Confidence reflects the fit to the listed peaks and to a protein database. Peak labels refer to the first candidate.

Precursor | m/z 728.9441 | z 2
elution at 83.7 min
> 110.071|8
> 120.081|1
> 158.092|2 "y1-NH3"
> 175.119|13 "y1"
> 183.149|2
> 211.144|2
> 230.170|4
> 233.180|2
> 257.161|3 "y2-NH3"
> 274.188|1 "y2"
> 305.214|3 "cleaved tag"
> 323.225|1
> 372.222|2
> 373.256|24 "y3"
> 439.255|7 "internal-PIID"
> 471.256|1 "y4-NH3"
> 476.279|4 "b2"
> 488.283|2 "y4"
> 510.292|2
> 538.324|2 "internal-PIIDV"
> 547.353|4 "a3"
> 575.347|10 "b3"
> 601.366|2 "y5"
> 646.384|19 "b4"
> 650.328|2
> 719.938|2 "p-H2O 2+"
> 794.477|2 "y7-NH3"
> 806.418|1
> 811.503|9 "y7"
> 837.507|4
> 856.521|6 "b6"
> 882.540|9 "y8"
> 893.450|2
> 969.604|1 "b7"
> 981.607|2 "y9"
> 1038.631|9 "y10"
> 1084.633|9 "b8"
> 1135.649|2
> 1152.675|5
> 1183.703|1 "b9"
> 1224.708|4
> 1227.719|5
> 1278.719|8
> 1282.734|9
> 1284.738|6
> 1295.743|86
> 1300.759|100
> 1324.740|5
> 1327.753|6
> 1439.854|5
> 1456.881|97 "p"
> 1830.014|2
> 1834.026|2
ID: [+304.2071]-NGVAPIIDVVR
Match confidence: firm
Elemental formula: C59[13C]7H114N16[15N]2O18
Theoretical neutral mass: 1455.8734 Da
Precursor mass error: +0.2 ppm
Intensity explained: 47%
Cleavages seen: 9 of 10
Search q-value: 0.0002
Residues the ladder does not order: P5-I6

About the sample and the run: Material from Rattus norvegicus was analysed. The peptides result from digestion with trypsin. Instrument = Q Exactive HF.